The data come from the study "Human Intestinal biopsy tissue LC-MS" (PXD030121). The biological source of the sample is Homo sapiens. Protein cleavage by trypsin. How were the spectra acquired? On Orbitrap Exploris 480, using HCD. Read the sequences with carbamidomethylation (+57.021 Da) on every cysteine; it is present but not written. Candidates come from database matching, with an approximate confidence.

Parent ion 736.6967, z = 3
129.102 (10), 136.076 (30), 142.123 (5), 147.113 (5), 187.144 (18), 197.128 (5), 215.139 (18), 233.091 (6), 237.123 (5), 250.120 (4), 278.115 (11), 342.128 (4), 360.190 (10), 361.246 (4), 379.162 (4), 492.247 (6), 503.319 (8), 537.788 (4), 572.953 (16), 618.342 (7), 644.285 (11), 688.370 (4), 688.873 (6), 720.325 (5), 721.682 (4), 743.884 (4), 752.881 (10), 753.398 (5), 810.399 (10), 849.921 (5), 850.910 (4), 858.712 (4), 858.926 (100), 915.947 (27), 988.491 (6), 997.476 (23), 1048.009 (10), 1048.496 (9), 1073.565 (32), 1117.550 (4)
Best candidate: LTYNPDESSKPNMIDAATLK [99%]
Molecular formula: C95H154N24O34S
Error: -4.4 ppm
Share of listed intensity explained: 85%
Bond coverage: 12 of 19
Cleavage: one end was not made by the enzyme
Fragment assignments: 147.11 [y1], 361.25 [y3], 503.32 [y5], 618.34 [y6], 1073.57 [y10], 688.37 [y13²⁺], 752.88 [y14²⁺], 810.40 [y15²⁺], 858.93 [y16²⁺], 915.95 [y17²⁺], 997.48 [y18²⁺], 1048.01 [y19²⁺], 215.14 [b2], 492.25 [b4], 129.10 [y1-H2O], 743.88 [y14-H2O²⁺], 849.92 [y16-H2O²⁺], 988.49 [y18-H2O²⁺], 197.13 [b2-H2O], 360.19 [b3-H2O], 187.14 [a2], 250.12 [internal-YN-CO], 278.12 [internal-YN], 342.13 [internal-PDE], 379.16 [internal-TYN], 644.29 [internal-PDESSK], 136.08 [imm(Y)], 688.87 [y13²⁺+i]